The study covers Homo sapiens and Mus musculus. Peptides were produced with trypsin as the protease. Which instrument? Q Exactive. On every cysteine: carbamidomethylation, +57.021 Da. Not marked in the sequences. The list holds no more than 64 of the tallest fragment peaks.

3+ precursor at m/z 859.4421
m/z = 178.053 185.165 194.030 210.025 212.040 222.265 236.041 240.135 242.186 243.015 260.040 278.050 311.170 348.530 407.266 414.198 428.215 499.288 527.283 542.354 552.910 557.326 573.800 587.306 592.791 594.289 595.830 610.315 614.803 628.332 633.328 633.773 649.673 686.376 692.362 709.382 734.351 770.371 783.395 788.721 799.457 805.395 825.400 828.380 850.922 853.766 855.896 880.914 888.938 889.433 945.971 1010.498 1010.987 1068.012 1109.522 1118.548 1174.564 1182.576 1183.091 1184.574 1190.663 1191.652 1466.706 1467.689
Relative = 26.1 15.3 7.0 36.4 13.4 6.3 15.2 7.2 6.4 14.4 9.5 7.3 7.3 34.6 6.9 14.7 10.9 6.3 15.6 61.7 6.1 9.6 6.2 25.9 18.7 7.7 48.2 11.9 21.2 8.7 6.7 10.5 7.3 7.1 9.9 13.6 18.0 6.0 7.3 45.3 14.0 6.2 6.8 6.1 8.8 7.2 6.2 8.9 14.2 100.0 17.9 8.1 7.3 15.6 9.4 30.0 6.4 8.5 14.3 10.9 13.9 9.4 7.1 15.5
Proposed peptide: VIKTDELPAAAPADSAREHGSQAGGK - 0.90
Modifications: none; Formula: C108H178N34O39; Error: +2.1 ppm; Intensity explained: 39%; Bond coverage: 9 of 25; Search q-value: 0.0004; From protein: Clustered mitochondria protein homolog (Cluh, A0A0R4J140); Residues: 2-27; Species: Mus musculus; Observed mass: 2575.304 Da
Fragment matches: 889.433 (y19++), 788.721 (y24+++), 1118.548 (y23++), 592.791 (y12++), 734.351 (y15++), 945.971 (y20++), 1068.012 (y22++), 1467.689 (y15), 185.165 (a2), 799.457 (b7), 1184.574 (y12), 557.326 (b5), 1109.522 (y23-H2O++), 880.914 (y19-NH3++), 1182.576 (y24++), 1010.498 (y21++), 311.170 (int PAAA), 240.135 (int PAA), 853.766 (parent-NH3+++), 686.376 (b6), 805.395 (y17++)